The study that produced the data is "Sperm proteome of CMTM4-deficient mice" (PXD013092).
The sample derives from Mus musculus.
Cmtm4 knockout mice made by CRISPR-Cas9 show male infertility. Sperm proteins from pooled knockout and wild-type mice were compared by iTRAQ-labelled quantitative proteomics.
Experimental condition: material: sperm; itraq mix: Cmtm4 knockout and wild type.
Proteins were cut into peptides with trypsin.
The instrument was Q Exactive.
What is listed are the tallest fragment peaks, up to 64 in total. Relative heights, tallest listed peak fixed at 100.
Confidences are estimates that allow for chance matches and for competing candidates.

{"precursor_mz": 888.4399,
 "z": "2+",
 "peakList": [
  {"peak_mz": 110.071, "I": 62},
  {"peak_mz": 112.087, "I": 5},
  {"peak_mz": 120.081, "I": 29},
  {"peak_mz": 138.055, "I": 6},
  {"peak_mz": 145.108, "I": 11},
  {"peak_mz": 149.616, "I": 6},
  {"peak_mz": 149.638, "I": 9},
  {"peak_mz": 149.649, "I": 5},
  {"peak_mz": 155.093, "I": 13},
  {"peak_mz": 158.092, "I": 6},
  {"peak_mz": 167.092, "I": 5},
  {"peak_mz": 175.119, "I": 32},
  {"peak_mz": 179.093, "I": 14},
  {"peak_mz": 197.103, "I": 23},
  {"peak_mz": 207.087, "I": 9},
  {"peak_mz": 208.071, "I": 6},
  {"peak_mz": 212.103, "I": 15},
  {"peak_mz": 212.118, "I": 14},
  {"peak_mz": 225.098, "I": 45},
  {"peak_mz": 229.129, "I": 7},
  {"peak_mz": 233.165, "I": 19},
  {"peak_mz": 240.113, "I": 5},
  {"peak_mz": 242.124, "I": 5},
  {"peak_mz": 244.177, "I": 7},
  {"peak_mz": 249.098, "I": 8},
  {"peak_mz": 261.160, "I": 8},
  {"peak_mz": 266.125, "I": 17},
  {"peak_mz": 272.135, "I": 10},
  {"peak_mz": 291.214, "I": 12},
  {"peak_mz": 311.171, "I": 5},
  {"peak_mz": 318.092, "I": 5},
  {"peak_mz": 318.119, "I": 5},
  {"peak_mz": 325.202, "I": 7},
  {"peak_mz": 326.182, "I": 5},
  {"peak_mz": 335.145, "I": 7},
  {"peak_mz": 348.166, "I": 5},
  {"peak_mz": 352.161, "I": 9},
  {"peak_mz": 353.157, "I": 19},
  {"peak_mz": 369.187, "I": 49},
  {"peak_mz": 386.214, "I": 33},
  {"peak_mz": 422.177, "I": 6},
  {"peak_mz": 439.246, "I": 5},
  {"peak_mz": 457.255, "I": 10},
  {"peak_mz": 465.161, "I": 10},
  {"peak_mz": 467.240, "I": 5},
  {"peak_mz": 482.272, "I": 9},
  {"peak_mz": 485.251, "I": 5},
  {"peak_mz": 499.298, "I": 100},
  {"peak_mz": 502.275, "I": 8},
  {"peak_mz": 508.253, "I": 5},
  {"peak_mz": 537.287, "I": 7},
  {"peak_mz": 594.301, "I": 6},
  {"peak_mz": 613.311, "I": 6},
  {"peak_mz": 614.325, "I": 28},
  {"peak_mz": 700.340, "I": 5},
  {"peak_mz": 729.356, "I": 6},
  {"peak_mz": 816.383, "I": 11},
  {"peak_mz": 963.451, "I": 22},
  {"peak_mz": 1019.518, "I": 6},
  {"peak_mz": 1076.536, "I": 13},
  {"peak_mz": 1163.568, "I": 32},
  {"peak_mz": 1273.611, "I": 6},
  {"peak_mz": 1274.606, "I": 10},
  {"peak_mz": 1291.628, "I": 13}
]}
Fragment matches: {"y1 +R": 175.12, "y3 +PN": 386.21, "y4 +L": 499.30, "y5 +D": 614.33, "y6 +D": 729.36, "y7 +S": 816.38, "y8 +F": 963.45, "y9 +I": 1076.54, "y10 +S": 1163.57, "y11 +Q": 1291.63, "b2 +FL": 261.16, "b4 +SH": 485.25, "b5 +Q": 613.31, "b6 +S": 700.34, "y1-NH3": 158.09, "y2-NH3": 272.14, "y3-NH3": 369.19, "y4-NH3": 482.27, "y11-H2O": 1273.61, "y11-NH3": 1274.61, "b4-H2O": 467.24, "a2": 233.17, "a4": 457.26, "int(SH-CO)": 197.10, "int(SH-H2O)": 207.09, "int(PN)": 212.10, "int(SH)": 225.10, "int(HQ)": 266.13, "int(SDD)": 318.09, "int(SHQ-H2O)": 335.15, "int(SHQ)": 353.16, "int(FSDD)": 465.16, "H immonium": 110.07, "R-NH3 immonium": 112.09, "F immonium": 120.08}
Interpretation: FLSHQSIFSDDLPNR
Confidence in the match: 99%
Alternatives: nothing close
PTMs: none
Calculated mass: 1774.8638 Da
Precursor error: +0.8 ppm
Intensity explained: 77%
Bonds covered: 11 of 14
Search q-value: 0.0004
Protein: Flavin-containing monooxygenase (Gm4846, B2RWH8)
Protein positions: 278-292
Species: Mus musculus
Observed mass: 1774.865 Da
Residues whose order the peaks leave open: F1-L2, S3-H4, P13-N14